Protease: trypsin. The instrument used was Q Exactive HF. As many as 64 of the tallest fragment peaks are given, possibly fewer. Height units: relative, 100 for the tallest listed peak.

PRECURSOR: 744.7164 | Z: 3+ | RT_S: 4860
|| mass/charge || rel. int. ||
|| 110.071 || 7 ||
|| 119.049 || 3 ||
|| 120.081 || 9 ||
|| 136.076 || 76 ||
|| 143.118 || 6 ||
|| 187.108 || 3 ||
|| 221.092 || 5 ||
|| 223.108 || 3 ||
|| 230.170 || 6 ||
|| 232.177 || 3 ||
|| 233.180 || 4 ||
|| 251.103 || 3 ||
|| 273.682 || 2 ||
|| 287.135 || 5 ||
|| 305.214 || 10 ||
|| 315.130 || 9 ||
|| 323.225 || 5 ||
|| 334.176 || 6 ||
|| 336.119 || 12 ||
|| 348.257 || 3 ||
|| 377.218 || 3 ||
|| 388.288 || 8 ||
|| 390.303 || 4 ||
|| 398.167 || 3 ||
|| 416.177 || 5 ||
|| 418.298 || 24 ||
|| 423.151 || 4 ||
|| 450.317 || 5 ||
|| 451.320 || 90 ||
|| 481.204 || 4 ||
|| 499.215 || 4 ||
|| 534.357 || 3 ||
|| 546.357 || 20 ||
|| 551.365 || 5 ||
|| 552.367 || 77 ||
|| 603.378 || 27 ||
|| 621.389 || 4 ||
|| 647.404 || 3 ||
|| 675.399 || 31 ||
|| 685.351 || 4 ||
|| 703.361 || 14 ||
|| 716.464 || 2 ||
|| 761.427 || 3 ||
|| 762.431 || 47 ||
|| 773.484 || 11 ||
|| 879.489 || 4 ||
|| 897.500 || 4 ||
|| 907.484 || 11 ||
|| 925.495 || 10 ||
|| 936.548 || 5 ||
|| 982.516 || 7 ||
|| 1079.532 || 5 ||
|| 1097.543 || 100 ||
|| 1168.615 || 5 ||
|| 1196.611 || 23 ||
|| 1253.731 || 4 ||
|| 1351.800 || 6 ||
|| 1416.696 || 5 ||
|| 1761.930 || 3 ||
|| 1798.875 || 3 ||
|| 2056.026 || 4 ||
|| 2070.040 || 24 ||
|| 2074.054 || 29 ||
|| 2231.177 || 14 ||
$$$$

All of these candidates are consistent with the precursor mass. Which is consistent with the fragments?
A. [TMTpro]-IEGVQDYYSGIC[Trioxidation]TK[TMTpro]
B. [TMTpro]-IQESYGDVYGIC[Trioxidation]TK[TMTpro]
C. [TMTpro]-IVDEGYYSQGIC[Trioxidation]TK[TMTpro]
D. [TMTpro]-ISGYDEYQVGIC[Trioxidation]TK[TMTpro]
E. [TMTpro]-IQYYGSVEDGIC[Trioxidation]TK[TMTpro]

B
Tally of matched b and y ions: 5 for A, 12 for B, 6 for C, 5 for D and 6 for E.

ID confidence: fairly high
Identified fragments: 451.320: y1, 552.367: y2, 703.361: y3, 418.298: b1, 546.357: b2, 675.399: b3, 762.431: b4, 925.495: b5, 982.516: b6, 1097.543: b7, 1196.611: b8, 1416.696: b10, 534.357: y2-H2O, 685.351: y3-H2O, 907.484: b5-H2O, 1079.532: b7-H2O, 390.303: a1, 647.404: a3, 897.500: a5, 1168.615: a8, 221.092: internal YG, 223.108: internal SY-CO, 251.103: internal SY, 334.176: internal YGI, 336.119: internal YGD, 423.151: internal SYGD, 136.076: imm(Y), 305.214: cleaved tag